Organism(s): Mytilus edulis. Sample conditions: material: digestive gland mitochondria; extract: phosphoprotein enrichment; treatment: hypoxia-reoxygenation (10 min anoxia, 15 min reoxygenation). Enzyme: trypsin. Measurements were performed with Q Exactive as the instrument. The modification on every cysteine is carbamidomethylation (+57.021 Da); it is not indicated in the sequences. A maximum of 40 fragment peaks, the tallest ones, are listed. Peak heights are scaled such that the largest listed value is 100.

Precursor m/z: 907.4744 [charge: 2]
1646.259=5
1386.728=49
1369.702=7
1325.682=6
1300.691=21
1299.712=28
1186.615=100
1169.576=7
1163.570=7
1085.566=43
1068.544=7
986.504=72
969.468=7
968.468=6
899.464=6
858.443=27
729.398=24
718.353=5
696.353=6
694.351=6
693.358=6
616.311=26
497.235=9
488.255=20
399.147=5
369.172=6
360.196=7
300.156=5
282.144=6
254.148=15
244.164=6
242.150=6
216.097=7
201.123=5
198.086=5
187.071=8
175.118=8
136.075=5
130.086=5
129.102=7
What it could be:
  DTLAIRDNSVITEPNR | 90%
PTMs: none | Precursor mass error: +0.7 ppm | Share of listed intensity explained: 41% | Backbone bonds with an ion: 7 of 15 | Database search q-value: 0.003 | Protein: KRAB (MEDL_29088, A0A8S3SAC1) | Species: Mytilus edulis | Stretches of unproven order: D1-I5, R6-N8, E13-N15
Ion assignments: 175.118 = y1 | 616.311 = y5 | 729.398 = y6 | 899.464 = b8 | 968.468 = b9-H2O | 969.468 = b9-NH3 | 986.504 = b9 | 1068.544 = b10-NH3 | 1085.566 = b10 | 1299.712 = b12 | 1300.691 = y11